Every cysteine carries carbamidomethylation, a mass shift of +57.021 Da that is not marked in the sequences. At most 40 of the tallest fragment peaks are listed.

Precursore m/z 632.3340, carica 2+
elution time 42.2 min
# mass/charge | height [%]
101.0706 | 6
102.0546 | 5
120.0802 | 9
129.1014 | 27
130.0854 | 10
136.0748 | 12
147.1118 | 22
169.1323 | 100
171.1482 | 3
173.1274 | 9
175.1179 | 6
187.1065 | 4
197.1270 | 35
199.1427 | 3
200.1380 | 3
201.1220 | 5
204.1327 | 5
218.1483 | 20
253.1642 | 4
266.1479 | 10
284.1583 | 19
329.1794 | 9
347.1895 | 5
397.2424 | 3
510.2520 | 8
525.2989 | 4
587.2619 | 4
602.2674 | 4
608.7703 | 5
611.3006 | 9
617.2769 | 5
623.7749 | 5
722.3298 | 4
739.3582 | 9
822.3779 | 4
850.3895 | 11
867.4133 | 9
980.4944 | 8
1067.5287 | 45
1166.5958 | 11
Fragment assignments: 147.1118 -> y(1) | 218.1483 -> y(2) | 347.1895 -> y(3) | 510.2520 -> y(4) | 611.3006 -> y(5) | 739.3582 -> y(6) | 867.4133 -> y(7) | 980.4944 -> y(8) | 1067.5287 -> y(9) | 1166.5958 -> y(10) | 197.1270 -> b(2) | 284.1583 -> b(3) | 397.2424 -> b(4) | 525.2989 -> b(5) | 129.1014 -> y(1)-H2O | 130.0854 -> y(1)-NH3 | 200.1380 -> y(2)-H2O | 201.1220 -> y(2)-NH3 | 329.1794 -> y(3)-H2O | 722.3298 -> y(6)-NH3 | 850.3895 -> y(7)-NH3 | 266.1479 -> b(3)-H2O | 169.1323 -> a(2) | 187.1065 -> internal VS | 101.0706 -> imm Q | 102.0546 -> imm E | 136.0748 -> imm Y
Sequences that fit:
1. PVSLQQTYEAK	99%
Modifications: none
Calculated mass: 1262.6507 Da
Precursor error: +2.2 ppm
Matched intensity: 86%
Bond coverage: 10 of 10
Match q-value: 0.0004
Source protein: Septin (SEPTIN10, A0A671WNI0)
Location: 340-350
Measured neutral mass: 1262.653 Da

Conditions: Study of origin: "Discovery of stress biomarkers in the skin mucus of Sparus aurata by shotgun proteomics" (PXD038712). Sample: Sparus aurata. The sample: material: skin mucus; treatment: repeated net-handling. Protein digestion was performed with trypsin. The mass spectrometer used for acquisition was Q Exactive.